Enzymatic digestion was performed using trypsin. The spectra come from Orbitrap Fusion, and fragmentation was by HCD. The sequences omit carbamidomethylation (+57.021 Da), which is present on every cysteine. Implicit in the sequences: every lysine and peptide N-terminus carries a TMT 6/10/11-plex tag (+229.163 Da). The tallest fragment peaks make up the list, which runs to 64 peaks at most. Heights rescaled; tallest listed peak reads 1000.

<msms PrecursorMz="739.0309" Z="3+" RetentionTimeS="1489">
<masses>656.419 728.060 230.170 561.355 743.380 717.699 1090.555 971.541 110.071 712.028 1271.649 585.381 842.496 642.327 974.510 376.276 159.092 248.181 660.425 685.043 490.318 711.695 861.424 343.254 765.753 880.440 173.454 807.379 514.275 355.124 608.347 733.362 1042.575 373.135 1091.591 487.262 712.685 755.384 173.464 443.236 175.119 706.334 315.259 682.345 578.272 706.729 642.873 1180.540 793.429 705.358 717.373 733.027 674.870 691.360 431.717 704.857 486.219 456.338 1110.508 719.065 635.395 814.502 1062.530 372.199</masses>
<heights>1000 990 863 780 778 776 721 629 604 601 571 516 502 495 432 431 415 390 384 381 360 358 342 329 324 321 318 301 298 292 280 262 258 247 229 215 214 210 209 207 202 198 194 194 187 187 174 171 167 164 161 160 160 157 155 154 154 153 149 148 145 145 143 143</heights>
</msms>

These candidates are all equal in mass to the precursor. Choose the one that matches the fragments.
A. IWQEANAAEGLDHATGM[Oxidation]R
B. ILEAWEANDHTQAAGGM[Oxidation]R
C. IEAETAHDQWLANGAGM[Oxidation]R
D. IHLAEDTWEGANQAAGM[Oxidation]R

Option: B; peptide: ILEAWEANDHTQAAGGM[Oxidation]R. The number of matched b and y ions is 2 for A, 14 for B, 2 for C and 3 for D.

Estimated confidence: confident, 99%
Fragment annotation: b4 (656.419), whole tag (230.170), y8-CH4SO (743.380), precursor-CH4SO^3 (717.699), b6 (971.541), H immonium (110.071), b9 (1271.649), b3 (585.381), b5 (842.496), W immonium (159.092), b1 (343.254), y9-CH4SO (880.440), y8 (807.379), y6-CH4SO (514.275), precursor-NH3^3 (733.362), b7 (1042.575), b11^2 (755.384), y5-CH4SO (443.236), y1 (175.119), y7 (706.334), a1 (315.259), y6 (578.272), y12-CH4SO (1180.540), b10^2 iso1 (705.358), precursor-H2O^3 (733.027), b10^2 (704.857), b2 (456.338), a5 (814.502), y4-CH4SO (372.199)